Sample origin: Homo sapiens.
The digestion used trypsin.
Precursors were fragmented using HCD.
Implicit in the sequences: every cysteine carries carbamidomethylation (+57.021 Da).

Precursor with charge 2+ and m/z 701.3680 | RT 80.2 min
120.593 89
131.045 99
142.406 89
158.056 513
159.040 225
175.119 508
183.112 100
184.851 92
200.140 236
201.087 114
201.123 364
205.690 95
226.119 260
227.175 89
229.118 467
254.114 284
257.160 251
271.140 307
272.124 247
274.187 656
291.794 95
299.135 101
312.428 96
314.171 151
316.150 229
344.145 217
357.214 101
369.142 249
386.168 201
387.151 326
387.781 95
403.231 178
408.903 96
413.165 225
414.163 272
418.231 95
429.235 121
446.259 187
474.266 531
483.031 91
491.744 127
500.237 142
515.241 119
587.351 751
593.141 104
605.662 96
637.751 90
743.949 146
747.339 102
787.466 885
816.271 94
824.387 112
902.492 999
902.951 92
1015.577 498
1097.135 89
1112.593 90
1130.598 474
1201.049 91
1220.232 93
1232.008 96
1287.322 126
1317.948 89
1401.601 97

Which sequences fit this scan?
  [+43.0058]-DLDLDSIIAEVR (very high)

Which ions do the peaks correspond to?
131.05: a_1, 159.04: b_1, 175.12: y_1, 183.11: internal SI-H2O, 201.09: internal AE, 201.12: internal SI, 227.18: internal II, 229.12: internal LD, 254.11: b_2-H2O, 257.16: y_2-NH3, 272.12: b_2, 274.19: y_2, 314.17: internal IAE, 316.15: internal LDS, 344.15: internal DLD, 369.14: b_3-H2O, 387.15: b_3, 403.23: y_3, 429.24: internal LDSI, 474.27: y_4, 500.24: b_4, 587.35: y_5, 787.47: y_7, 902.49: y_8, 1015.58: y_9, 1112.59: y_10-H2O, 1130.60: y_10

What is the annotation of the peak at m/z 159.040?
m/z 159.040, ion b_1, the first residue (D), charge 1+.

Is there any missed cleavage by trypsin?
It has none.

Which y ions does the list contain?
y1, y2, y3, y4, y5, y7, y8, y9 and y10.

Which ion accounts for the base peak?
The ion at m/z 902.492 is y_8, corresponding to the last 8 residues (DSIIAEVR), charge 1+.